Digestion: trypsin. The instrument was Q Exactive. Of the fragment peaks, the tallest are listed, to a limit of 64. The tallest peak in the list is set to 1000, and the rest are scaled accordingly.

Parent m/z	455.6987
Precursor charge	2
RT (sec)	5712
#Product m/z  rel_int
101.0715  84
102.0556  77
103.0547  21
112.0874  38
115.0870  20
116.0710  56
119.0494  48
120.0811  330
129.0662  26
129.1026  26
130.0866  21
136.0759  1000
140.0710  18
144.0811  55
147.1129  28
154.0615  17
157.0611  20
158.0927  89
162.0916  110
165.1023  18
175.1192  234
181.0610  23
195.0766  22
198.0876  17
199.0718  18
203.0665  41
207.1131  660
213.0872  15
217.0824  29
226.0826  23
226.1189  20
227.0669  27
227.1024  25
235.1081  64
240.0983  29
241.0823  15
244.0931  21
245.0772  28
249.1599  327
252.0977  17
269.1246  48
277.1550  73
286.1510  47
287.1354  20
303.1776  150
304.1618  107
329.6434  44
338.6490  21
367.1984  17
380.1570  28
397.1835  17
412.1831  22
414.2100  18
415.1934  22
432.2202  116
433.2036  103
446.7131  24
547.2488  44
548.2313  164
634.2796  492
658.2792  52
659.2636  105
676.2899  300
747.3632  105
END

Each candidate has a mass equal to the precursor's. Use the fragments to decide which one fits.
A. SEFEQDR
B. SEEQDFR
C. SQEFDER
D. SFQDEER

It is D, SFQDEER. Matching b and y ions: 4 for A, 3 for B, 3 for C and 8 for D.

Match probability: 99%
Peak labels:
ion	m/z
y1	175.1192
y2	304.1618
y3	433.2036
y4	548.2313
y5	676.2899
y5++	338.6490
y6++	412.1831
b2	235.1081
y1-NH3	158.0927
y2-H2O	286.1510
y2-NH3	287.1354
y3-H2O	415.1934
y5-H2O	658.2792
y5-NH3	659.2636
y5-H2O++	329.6434
a2	207.1131
internal DE-CO	217.0824
internal DE-H2O	227.0669
internal QD	244.0931
internal DE	245.0772
imm. Q	101.0715
imm. E	102.0556
imm. R-NH3	112.0874
imm. F	120.0811
Another precursor seems to contribute: YLSDEQR (2+), giving b2 277.1550, y2 303.1776, y3 432.2202, y4 547.2488, y5 634.2796, y6 747.3632